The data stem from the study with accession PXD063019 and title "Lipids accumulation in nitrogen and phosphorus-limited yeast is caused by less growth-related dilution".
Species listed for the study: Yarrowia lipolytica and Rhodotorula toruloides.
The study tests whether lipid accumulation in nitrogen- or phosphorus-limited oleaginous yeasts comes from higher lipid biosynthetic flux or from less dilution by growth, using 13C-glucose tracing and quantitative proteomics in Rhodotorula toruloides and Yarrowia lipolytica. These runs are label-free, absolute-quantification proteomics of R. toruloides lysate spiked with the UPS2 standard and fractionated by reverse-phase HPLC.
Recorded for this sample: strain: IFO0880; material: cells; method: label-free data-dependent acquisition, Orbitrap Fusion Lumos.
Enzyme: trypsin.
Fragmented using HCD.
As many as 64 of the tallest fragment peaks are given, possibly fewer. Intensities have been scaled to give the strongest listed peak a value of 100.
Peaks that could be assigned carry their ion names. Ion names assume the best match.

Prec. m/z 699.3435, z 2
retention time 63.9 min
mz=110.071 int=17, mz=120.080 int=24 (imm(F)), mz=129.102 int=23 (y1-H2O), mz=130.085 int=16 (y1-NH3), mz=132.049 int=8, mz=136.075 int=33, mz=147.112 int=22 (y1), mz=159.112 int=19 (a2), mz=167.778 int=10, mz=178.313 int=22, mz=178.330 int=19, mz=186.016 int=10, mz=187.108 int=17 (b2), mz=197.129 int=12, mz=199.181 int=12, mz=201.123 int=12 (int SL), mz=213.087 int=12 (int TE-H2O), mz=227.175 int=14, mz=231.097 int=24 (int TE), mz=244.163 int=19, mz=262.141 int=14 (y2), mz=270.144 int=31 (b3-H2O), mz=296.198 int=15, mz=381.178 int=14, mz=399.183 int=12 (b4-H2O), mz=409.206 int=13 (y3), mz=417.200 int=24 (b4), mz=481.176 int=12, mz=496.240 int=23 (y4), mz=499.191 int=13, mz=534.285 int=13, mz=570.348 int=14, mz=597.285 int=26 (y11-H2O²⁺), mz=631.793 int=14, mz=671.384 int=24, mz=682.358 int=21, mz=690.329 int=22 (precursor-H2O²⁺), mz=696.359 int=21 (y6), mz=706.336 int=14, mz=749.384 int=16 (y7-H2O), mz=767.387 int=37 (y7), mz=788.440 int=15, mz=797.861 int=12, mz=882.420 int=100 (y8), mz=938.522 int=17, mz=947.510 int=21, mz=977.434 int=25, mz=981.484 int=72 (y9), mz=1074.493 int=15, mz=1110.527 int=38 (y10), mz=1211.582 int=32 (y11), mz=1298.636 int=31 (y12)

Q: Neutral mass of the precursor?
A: 1396.672 Da [(m/z − 1.00728) × 2].

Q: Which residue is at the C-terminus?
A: Lysine, symbol K.

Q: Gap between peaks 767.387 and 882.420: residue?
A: Difference 115.033, in line with aspartate (D) (residue mass 115.027).

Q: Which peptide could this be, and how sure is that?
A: VSTEVDASLSFDK
Match probability: 0.99

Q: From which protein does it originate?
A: Transaldolase (FGENESH: predicted gene_12.96, A0A0K3CNM1, Rhodotorula toruloides), residues 1115 to 1127; the same sequence is also encoded elsewhere (other genes: 3).